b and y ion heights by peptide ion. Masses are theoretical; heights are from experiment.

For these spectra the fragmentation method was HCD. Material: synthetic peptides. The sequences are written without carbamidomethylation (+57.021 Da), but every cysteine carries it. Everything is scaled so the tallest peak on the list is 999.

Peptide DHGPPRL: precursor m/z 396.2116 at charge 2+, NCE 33
(253.093 639) = b(2)|(288.203 20) = y(2)|(310.115 100) = b(3)|(330.664 70) = b(6)++|(338.698 120) = y(6)++
(385.256 50) = y(3)|(482.309 290) = y(4)|(539.330 999) = y(5)

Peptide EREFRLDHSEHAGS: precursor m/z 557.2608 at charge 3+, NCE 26
(106.050 86) = y(1)|(163.071 57) = y(2)|(234.108 114) = y(3)|(359.685 29) = b(5)++|(371.167 100) = y(4)
(415.194 86) = b(3)|(473.741 999) = b(7)++|(500.210 14) = y(5)|(542.270 100) = b(8)++|(585.786 57) = b(9)++
(587.242 29) = y(6)|(628.294 100) = y(11)++|(650.307 428) = b(10)++|(692.816 14) = y(12)++|(718.837 642) = b(11)++
(724.301 257) = y(7)|(754.355 43) = b(12)++

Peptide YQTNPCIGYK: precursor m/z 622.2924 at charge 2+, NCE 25
(147.113 40) = y(1)|(292.129 639) = b(2)|(310.176 20) = y(2)|(367.198 130) = y(3)|(369.186 10) = y(6)++
(393.177 90) = b(3)|(480.282 30) = y(4)|(507.220 60) = b(4)|(540.761 60) = y(9)++|(604.273 20) = b(5)
(640.312 20) = y(5)|(737.365 480) = y(6)|(851.408 220) = y(7)|(877.387 20) = b(7)|(952.456 999) = y(8)
(1080.514 20) = y(9)|(1097.472 10) = b(9)